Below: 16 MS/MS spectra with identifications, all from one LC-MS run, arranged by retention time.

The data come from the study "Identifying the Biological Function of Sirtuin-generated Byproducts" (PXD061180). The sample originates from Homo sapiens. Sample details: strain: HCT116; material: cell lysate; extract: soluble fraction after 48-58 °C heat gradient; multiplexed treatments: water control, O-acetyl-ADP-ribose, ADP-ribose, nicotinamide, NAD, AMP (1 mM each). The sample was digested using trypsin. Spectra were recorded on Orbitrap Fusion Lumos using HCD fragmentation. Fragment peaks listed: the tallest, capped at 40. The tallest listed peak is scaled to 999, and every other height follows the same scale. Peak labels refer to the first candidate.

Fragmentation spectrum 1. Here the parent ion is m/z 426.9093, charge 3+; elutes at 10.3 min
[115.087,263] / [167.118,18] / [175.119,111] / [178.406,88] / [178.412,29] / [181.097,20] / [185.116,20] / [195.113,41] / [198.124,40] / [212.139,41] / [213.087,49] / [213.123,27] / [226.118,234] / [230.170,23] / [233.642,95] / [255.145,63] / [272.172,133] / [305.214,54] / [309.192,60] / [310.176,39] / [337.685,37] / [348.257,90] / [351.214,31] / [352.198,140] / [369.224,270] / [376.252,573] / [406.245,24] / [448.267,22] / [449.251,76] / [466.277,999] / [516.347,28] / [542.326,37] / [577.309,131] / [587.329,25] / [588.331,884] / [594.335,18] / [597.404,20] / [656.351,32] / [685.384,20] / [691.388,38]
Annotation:
m/z 167.118: internal PP-CO
m/z 175.119: y1
m/z 185.116: y3++
m/z 195.113: internal PP
m/z 198.124: internal PQ-CO
m/z 213.087: internal PD
m/z 226.118: internal PQ
m/z 233.642: y4++
m/z 255.145: y2-NH3
m/z 272.172: y2
m/z 305.214: whole tag
m/z 337.685: y6-NH3++
m/z 348.257: a1
m/z 351.214: y3-H2O
m/z 352.198: y3-NH3
m/z 369.224: y3
m/z 376.252: b1
m/z 448.267: y4-H2O
m/z 449.251: y4-NH3
m/z 466.277: y4
m/z 577.309: y5-NH3
m/z 588.331: b3
m/z 594.335: y5
m/z 685.384: b4
m/z 691.388: y6
Putative peptide: [TMTpro]-APDPQPPPR
Confidence: near certain, 99%
PTMs: a TMTpro tag on the N-terminus; Matched intensity: 85%; Backbone bonds with an ion: 7 of 8

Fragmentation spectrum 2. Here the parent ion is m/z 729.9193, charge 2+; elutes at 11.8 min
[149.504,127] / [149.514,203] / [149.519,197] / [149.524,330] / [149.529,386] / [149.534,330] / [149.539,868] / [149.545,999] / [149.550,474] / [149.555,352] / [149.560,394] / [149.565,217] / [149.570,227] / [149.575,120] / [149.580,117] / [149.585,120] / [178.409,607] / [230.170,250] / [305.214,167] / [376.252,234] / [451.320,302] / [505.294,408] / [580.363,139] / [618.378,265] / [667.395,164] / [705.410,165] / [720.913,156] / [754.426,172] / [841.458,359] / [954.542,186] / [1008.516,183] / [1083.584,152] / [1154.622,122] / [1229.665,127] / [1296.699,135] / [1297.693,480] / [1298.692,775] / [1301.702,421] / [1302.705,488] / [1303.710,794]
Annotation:
m/z 305.214: whole tag
m/z 376.252: b1
m/z 451.320: y1
m/z 505.294: b2
m/z 580.363: y2
m/z 618.378: b3
m/z 667.395: y3
m/z 705.410: b4
m/z 720.913: p-H2O++
m/z 754.426: y4
m/z 841.458: y5
m/z 954.542: y6
m/z 1008.516: b7
m/z 1083.584: y7
Putative peptide: [TMTpro]-AEISSSEK[TMTpro]
Confidence: near certain, 99%
PTMs: a TMTpro tag on the N-terminus and a TMTpro tag on K8; Matched intensity: 24%; Backbone bonds with an ion: 7 of 7

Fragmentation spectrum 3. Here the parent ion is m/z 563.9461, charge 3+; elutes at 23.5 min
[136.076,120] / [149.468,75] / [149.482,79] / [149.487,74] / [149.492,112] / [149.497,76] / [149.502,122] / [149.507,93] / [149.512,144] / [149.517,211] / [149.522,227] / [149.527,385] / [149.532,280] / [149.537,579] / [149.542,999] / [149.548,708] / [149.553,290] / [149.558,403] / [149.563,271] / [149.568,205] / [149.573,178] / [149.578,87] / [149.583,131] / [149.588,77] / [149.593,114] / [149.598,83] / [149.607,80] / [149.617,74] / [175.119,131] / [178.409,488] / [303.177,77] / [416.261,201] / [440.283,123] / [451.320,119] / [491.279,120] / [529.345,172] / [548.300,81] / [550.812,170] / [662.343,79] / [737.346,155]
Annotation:
m/z 136.076: imm(Y)
m/z 175.119: y1
m/z 303.177: y2
m/z 416.261: y3
m/z 491.279: b2
m/z 529.345: y4
m/z 737.346: b4
Putative peptide: [TMTpro]-EGMDM[Oxidation]NYIIQR
Confidence: very likely, 90%
PTMs: a TMTpro tag on the N-terminus and oxidation on M5; Matched intensity: 12%; Backbone bonds with an ion: 6 of 10

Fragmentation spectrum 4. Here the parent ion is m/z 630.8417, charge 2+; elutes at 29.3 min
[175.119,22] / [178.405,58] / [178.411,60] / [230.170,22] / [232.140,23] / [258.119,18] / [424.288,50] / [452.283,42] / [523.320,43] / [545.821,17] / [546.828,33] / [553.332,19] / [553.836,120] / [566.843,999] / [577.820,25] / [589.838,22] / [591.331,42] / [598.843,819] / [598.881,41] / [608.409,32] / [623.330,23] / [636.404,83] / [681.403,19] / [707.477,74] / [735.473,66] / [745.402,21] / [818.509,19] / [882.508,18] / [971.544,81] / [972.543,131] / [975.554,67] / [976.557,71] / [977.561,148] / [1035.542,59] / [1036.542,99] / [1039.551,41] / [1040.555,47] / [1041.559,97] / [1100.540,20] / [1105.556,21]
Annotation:
m/z 175.119: y1
m/z 232.140: y2
m/z 424.288: a1
m/z 452.283: b1
m/z 523.320: b2
m/z 598.843: p-CH4SO++
m/z 608.409: a3
m/z 636.404: b3
m/z 707.477: a4
m/z 735.473: b4
m/z 745.402: y7-CH4SO
m/z 818.509: b5-CH4SO
m/z 882.508: b5
Putative peptide: [TMTpro]-FAIVM[Oxidation]M[Oxidation]GR
Confidence: very likely, 90%
PTMs: a TMTpro tag on the N-terminus, oxidation on M5 and oxidation on M6; Matched intensity: 35%; Backbone bonds with an ion: 7 of 7

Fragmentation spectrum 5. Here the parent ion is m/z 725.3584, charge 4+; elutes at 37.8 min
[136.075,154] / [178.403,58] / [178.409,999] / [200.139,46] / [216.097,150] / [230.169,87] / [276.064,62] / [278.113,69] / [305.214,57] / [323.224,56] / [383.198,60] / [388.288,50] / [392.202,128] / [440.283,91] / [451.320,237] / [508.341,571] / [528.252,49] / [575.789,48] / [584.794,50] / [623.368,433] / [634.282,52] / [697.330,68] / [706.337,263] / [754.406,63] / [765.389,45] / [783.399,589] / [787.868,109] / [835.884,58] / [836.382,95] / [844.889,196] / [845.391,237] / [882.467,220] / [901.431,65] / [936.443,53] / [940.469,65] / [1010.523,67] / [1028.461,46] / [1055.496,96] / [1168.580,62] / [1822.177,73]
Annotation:
m/z 136.075: imm(Y)
m/z 216.097: internal SQ
m/z 276.064: internal C[Carbamidomethyl]D
m/z 278.113: internal YN
m/z 305.214: whole tag
m/z 383.198: y4-H2O++
m/z 392.202: y4++
m/z 451.320: y1
m/z 508.341: y2
m/z 623.368: y3
m/z 754.406: b5
m/z 765.389: y4-H2O
m/z 783.399: y4
m/z 882.467: y5
m/z 940.469: b7
m/z 1010.523: y6
m/z 1055.496: b8
m/z 1168.580: b9
Putative peptide: [TMTpro]-TGGAYGEDLGADYNLSQVC[Carbamidomethyl]DGK[TMTpro]
Confidence: very likely, 90%
PTMs: a TMTpro tag on the N-terminus, carbamidomethylation on C19 and a TMTpro tag on K22; Matched intensity: 52%; Backbone bonds with an ion: 10 of 21

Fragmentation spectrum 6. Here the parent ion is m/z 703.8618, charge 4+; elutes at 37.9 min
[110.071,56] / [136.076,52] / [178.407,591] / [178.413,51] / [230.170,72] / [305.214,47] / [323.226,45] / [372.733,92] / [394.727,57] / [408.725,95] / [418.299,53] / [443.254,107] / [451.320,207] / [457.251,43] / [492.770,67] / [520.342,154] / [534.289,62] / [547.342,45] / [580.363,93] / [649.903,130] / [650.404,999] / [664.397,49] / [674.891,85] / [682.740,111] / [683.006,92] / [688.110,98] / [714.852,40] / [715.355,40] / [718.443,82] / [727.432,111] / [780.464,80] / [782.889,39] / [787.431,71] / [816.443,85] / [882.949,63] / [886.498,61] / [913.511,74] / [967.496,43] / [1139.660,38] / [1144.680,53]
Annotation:
m/z 110.071: imm(H)
m/z 305.214: whole tag
m/z 418.299: b1
m/z 451.320: y1
m/z 547.342: b2
m/z 580.363: y2
m/z 727.432: y3
m/z 782.889: y9++
m/z 816.443: b5-CH4SO
m/z 882.949: y11++
m/z 913.511: y4
Putative peptide: [TMTpro]-IEAM[Oxidation]DPATVEQQEHWFEK[TMTpro]
Confidence: very likely, 90%
PTMs: a TMTpro tag on the N-terminus, oxidation on M4 and a TMTpro tag on K18; Matched intensity: 20%; Backbone bonds with an ion: 8 of 17

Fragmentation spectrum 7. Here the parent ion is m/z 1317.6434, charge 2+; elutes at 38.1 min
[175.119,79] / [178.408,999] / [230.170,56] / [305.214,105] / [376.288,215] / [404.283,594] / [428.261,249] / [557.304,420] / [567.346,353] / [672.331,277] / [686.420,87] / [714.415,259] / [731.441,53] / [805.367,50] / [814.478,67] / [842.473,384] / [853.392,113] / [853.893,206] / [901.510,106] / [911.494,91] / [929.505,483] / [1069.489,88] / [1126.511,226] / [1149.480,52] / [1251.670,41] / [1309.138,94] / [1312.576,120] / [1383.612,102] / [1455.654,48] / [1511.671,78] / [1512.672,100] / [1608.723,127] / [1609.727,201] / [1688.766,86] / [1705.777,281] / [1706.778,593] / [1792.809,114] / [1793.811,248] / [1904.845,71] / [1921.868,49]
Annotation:
m/z 175.119: y1
m/z 305.214: whole tag
m/z 376.288: a1
m/z 404.283: b1
m/z 428.261: y4
m/z 557.304: y5
m/z 567.346: b2
m/z 672.331: y6
m/z 686.420: a3
m/z 714.415: b3
m/z 814.478: a4
m/z 842.473: b4
m/z 853.392: y19++
m/z 853.893: y19++ 13C
m/z 901.510: a5
m/z 911.494: b5-H2O
m/z 929.505: b5
m/z 1069.489: y11
m/z 1126.511: y12
m/z 1251.670: b9
m/z 1309.138: p-NH3++
m/z 1312.576: y14
m/z 1383.612: y15
m/z 1511.671: y17
m/z 1512.672: y17 13C
m/z 1608.723: y18
m/z 1609.727: y18 13C
m/z 1705.777: y19
m/z 1792.809: y20
Putative peptide: [TMTpro]-VYFQSPPGAAGEGPGGADDEGPVR
Confidence: near certain, 99%
PTMs: a TMTpro tag on the N-terminus; Matched intensity: 71%; Backbone bonds with an ion: 15 of 23

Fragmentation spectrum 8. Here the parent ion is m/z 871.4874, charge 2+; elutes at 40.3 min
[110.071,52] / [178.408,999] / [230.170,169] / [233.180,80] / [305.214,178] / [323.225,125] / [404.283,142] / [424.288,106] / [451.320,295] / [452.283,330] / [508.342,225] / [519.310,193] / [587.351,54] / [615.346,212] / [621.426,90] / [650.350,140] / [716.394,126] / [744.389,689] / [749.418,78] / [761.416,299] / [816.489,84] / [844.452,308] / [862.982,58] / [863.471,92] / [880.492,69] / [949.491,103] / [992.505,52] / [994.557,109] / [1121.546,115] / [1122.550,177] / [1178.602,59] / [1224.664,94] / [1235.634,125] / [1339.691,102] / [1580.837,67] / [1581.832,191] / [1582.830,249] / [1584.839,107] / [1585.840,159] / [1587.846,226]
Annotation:
m/z 305.214: whole tag
m/z 404.283: b1
m/z 451.320: y1
m/z 508.342: y2
m/z 519.310: b2
m/z 621.426: y3
m/z 650.350: b3
m/z 749.418: b4
m/z 862.982: p-NH3++
m/z 992.505: b6
m/z 1121.546: b7
Putative peptide: [TMTpro]-VDMVNEEIGK[TMTpro]
Confidence: near certain, 99%
PTMs: a TMTpro tag on the N-terminus and a TMTpro tag on K10; Matched intensity: 22%; Backbone bonds with an ion: 8 of 9

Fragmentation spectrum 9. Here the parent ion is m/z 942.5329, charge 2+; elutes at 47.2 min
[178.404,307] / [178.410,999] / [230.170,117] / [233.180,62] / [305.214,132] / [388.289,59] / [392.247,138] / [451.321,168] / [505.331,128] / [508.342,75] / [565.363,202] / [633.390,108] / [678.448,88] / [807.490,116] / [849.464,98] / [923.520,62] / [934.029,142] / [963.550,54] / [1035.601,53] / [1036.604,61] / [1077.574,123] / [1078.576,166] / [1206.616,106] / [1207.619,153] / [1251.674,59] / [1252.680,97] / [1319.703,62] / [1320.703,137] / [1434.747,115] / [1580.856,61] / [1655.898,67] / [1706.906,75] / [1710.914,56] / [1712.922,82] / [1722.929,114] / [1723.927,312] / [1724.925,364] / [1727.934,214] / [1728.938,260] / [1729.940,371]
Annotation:
m/z 305.214: whole tag
m/z 392.247: b1
m/z 451.321: y1
m/z 505.331: b2
m/z 565.363: y2
m/z 633.390: b3
m/z 678.448: y3
m/z 807.490: y4
m/z 849.464: b5
m/z 1035.601: y6
m/z 1036.604: y6 13C
m/z 1077.574: b7
m/z 1206.616: b8
m/z 1207.619: b8 13C
m/z 1251.674: y8
m/z 1319.703: b9
Putative peptide: [TMTpro]-SLQSELDEINK[TMTpro]
Confidence: near certain, 99%
PTMs: a TMTpro tag on the N-terminus and a TMTpro tag on K11; Matched intensity: 29%; Backbone bonds with an ion: 8 of 10

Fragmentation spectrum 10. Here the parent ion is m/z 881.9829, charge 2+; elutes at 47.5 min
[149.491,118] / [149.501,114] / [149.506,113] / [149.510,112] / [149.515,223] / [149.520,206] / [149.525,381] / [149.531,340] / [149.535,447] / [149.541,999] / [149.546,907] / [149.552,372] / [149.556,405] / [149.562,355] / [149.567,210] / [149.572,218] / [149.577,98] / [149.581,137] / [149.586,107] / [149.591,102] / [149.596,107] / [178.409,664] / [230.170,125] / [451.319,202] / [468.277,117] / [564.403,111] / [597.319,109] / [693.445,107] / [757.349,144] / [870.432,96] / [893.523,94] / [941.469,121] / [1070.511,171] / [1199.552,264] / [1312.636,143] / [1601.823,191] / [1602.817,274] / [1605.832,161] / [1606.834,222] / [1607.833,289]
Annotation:
m/z 451.319: y1
m/z 468.277: b1
m/z 564.403: y2
m/z 597.319: b2
m/z 693.445: y3
m/z 757.349: b3
m/z 870.432: b4
m/z 893.523: y5
m/z 941.469: b5
m/z 1070.511: b6
m/z 1199.552: b7
m/z 1312.636: b8
Putative peptide: [TMTpro]-YEC[Carbamidomethyl]LAEEIK[TMTpro]
Confidence: near certain, 99%
PTMs: a TMTpro tag on the N-terminus, carbamidomethylation on C3 and a TMTpro tag on K9; Matched intensity: 17%; Backbone bonds with an ion: 8 of 8

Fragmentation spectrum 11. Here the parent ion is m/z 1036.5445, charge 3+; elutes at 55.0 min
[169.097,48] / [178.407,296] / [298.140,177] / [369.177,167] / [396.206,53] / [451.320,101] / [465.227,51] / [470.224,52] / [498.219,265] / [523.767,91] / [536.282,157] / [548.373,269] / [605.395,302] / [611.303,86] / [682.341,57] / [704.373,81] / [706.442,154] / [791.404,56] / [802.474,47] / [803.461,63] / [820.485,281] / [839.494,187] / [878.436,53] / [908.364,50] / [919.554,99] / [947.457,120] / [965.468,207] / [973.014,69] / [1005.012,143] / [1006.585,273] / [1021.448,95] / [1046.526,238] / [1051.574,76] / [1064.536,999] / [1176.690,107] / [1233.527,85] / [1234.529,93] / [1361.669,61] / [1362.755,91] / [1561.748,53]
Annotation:
m/z 169.097: internal AP
m/z 298.140: internal PAE
m/z 369.177: internal PAEA
m/z 451.320: y1
m/z 498.219: internal PAEAE
m/z 536.282: b2
m/z 548.373: y2
m/z 605.395: y3
m/z 611.303: internal PAEAEL
m/z 704.373: b4
m/z 706.442: y4
m/z 791.404: b5
m/z 802.474: y5-H2O
m/z 803.461: y5-NH3
m/z 820.485: y5
m/z 878.436: b6
m/z 919.554: y6
m/z 947.457: b7-H2O
m/z 965.468: b7
m/z 1006.585: y7
m/z 1046.526: b8-H2O
m/z 1064.536: b8
m/z 1176.690: y9
m/z 1361.669: b11
m/z 1362.755: y11
m/z 1561.748: b13
Putative peptide: [TMTpro]-C[Carbamidomethyl]APASSSVPAEAELAGEGISVNTGPK[TMTpro]
Confidence: near certain, 99%
PTMs: a TMTpro tag on the N-terminus, carbamidomethylation on C1 and a TMTpro tag on K26; Matched intensity: 76%; Backbone bonds with an ion: 17 of 25

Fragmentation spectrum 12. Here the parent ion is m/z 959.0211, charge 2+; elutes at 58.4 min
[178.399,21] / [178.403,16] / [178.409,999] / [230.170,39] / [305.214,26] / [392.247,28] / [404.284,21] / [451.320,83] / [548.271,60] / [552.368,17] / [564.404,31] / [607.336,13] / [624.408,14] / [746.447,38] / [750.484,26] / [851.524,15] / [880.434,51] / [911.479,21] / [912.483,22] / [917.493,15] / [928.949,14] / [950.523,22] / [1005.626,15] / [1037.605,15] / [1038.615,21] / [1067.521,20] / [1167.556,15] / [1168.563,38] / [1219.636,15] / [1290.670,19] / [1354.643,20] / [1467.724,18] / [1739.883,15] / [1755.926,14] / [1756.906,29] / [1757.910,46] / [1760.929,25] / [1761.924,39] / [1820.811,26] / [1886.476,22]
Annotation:
m/z 305.214: whole tag
m/z 392.247: b1
m/z 451.320: y1
m/z 564.404: y2
m/z 607.336: b3
m/z 750.484: y3
m/z 851.524: y4
m/z 880.434: b6
m/z 1037.605: y5
m/z 1167.556: b8
Putative peptide: [TMTpro]-SSQTGDWTWLK[TMTpro]
Confidence: very likely, 90%
PTMs: a TMTpro tag on the N-terminus and a TMTpro tag on K11; Matched intensity: 15%; Backbone bonds with an ion: 7 of 10

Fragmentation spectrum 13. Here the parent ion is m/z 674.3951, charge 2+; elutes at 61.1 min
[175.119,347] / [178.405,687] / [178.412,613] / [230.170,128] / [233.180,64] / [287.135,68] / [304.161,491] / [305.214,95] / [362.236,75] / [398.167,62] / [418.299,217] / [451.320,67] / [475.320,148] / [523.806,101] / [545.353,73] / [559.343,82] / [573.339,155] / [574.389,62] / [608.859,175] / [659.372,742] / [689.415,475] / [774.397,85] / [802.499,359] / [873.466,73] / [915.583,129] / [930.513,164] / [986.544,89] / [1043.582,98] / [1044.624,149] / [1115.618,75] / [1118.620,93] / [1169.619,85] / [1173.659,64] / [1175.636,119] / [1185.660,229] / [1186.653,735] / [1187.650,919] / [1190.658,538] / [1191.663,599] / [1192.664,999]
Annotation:
m/z 175.119: y1
m/z 287.135: y2-NH3
m/z 304.161: y2
m/z 305.214: whole tag
m/z 362.236: b1
m/z 475.320: b2
m/z 574.389: b3
m/z 659.372: y5
m/z 689.415: b4
m/z 774.397: y6
m/z 802.499: b5
m/z 873.466: y7
m/z 915.583: b6
m/z 986.544: y8
m/z 1044.624: b7
m/z 1173.659: b8
Putative peptide: [TMTpro]-GIVDLIEER
Confidence: near certain, 99%
PTMs: a TMTpro tag on the N-terminus; Matched intensity: 33%; Backbone bonds with an ion: 8 of 8

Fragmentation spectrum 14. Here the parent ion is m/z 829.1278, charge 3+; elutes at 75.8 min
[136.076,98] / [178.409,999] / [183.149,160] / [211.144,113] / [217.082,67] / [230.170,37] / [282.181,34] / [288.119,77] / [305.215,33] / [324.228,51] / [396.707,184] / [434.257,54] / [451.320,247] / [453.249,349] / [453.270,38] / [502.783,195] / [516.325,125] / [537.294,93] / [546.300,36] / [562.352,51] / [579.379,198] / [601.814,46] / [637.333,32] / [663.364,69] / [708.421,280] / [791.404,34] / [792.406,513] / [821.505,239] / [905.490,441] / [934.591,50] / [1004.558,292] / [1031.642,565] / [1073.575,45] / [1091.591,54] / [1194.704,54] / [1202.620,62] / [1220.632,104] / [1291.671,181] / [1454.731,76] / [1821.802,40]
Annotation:
m/z 136.076: imm(Y)
m/z 183.149: internal PI-CO
m/z 211.144: internal PI
m/z 217.082: internal SE
m/z 288.119: internal SEA
m/z 305.215: whole tag
m/z 324.228: internal PIL
m/z 434.257: b1
m/z 451.320: y1
m/z 453.270: internal PILE
m/z 516.325: y6++
m/z 562.352: y2-NH3
m/z 579.379: y2
m/z 663.364: b3
m/z 708.421: y3
m/z 792.406: b4
m/z 821.505: y4
m/z 905.490: b5
m/z 934.591: y5
m/z 1004.558: b6
m/z 1031.642: y6
m/z 1073.575: b7-H2O
m/z 1091.591: b7
m/z 1194.704: y7
m/z 1202.620: b8-H2O
m/z 1220.632: b8
m/z 1291.671: b9
m/z 1454.731: b10
Putative peptide: [TMTpro]-ETQELVSEAYPILEQK[TMTpro]
Confidence: near certain, 99%
PTMs: a TMTpro tag on the N-terminus and a TMTpro tag on K16; Matched intensity: 68%; Backbone bonds with an ion: 14 of 15

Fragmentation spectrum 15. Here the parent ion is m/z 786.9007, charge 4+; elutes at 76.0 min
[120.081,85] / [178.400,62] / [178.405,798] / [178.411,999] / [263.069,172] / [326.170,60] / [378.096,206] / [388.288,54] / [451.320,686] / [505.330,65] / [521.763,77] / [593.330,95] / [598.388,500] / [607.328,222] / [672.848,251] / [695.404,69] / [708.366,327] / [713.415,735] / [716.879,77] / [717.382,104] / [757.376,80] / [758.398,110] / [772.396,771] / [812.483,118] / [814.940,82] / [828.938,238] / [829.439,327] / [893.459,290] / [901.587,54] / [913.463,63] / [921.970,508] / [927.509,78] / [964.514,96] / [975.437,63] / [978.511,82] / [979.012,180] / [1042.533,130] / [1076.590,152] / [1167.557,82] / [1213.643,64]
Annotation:
m/z 120.081: imm(F)
m/z 263.069: internal M[Oxidation]D
m/z 378.096: internal M[Oxidation]DD
m/z 451.320: y1
m/z 505.330: b2
m/z 598.388: y2
m/z 607.328: b9++
m/z 672.848: b10++
m/z 695.404: y3-H2O
m/z 708.366: b11++
m/z 713.415: y3
m/z 772.396: b12++
m/z 812.483: y4
m/z 828.938: b13++
m/z 829.439: b13++ 13C
m/z 893.459: b14++
m/z 913.463: b15-NH3++
m/z 921.970: b15++
m/z 927.509: y5
m/z 978.511: b16++
m/z 979.012: b16++ 13C
m/z 1042.533: y6
m/z 1076.590: b8
m/z 1213.643: b9
Putative peptide: [TMTpro]-TVLSANADHMAQIEGLM[Oxidation]DDVDFK[TMTpro]
Confidence: near certain, 99%
PTMs: a TMTpro tag on the N-terminus, oxidation on M17 and a TMTpro tag on K23; Matched intensity: 69%; Backbone bonds with an ion: 16 of 22

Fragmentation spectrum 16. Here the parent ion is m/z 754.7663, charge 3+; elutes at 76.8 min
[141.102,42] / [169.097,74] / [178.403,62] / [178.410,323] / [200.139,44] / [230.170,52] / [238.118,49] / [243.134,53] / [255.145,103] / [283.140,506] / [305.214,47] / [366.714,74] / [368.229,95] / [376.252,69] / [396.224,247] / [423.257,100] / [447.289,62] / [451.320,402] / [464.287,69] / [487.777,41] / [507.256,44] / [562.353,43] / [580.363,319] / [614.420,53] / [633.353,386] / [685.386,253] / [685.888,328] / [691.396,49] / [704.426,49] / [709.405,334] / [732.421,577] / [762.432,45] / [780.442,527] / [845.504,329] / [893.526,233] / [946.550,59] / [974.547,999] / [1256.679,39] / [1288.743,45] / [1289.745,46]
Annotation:
m/z 141.102: internal PA-CO
m/z 169.097: internal PA
m/z 243.134: internal LE
m/z 283.140: internal PAN
m/z 305.214: whole tag
m/z 376.252: b1
m/z 396.224: internal PANL
m/z 447.289: b2
m/z 451.320: y1
m/z 562.353: y2-H2O
m/z 580.363: y2
m/z 633.353: b4
m/z 691.396: y3-H2O
m/z 704.426: a5
m/z 709.405: y3
m/z 732.421: b5
m/z 762.432: y4-H2O
m/z 780.442: y4
m/z 845.504: b6
m/z 893.526: y5
m/z 946.550: a7
m/z 974.547: b7
m/z 1256.679: b10
m/z 1288.743: y9
m/z 1289.745: y9 13C
Putative peptide: [TMTpro]-AAGEVLEPANLLAEEK[TMTpro]
Confidence: near certain, 99%
PTMs: a TMTpro tag on the N-terminus and a TMTpro tag on K16; Matched intensity: 77%; Backbone bonds with an ion: 12 of 15